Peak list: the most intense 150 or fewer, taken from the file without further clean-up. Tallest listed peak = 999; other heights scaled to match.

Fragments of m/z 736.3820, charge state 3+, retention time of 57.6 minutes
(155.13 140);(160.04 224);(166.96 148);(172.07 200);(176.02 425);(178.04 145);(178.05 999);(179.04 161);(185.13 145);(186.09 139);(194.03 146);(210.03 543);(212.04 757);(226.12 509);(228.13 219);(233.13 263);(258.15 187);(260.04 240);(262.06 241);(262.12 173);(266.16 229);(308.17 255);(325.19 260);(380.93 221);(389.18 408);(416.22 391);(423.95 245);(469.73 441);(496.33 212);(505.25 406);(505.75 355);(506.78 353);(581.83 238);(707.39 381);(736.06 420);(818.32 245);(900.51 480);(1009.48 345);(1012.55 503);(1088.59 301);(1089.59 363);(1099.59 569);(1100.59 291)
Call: LGHVVM(+15.99)GNNAVSPYQQVIEK(+8.01), strong, 85%; or something else, very weak, 15%
Monoisotopic mass: 2206.1296 Da | Mass error: -2.5 ppm | Intensity explained: 34% | Cleavages seen: 7 of 19 | Source protein: Eukaryotic translation initiation factor 3 subunit E (EIF3E, P60228) | Position in protein: 388-407 | Protein's organism: Homo sapiens | Precursor neutral mass: 2206.124 Da | Stretches of unproven order: L1-H3, V4-N9, P13-Q16, V17-E19
Annotation: 1099.59 y9; 1012.55 y8; 469.73 b9++; 389.18 int(PYQ); 505.25 b10++; 505.75 b10++ iso1; 506.78 y8++; 1009.48 b10; 1100.59 y9 iso1; 308.17 b3; 266.16 y2-H2O; 496.33 y4; 258.15 int(AVS); 155.13 y1

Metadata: The sample derives from Homo sapiens. The study identifies proteins bound to the translation initiation factor eIF4A1 in HEK293 cells. Lysates from unlabelled naive cells and heavy-labelled cells expressing SBP-tagged eIF4A1 were subjected to streptavidin pulldown and pooled for a single SILAC LC-MS/MS analysis. Conditions of this sample: strain: HEK293; material: cells; extract: streptavidin pulldown; silac mix: light naive cells vs heavy SBP-tagged eIF4A1-expressing cells. The peptides come from proteins digested with trypsin. The peptides were measured on Q Exactive.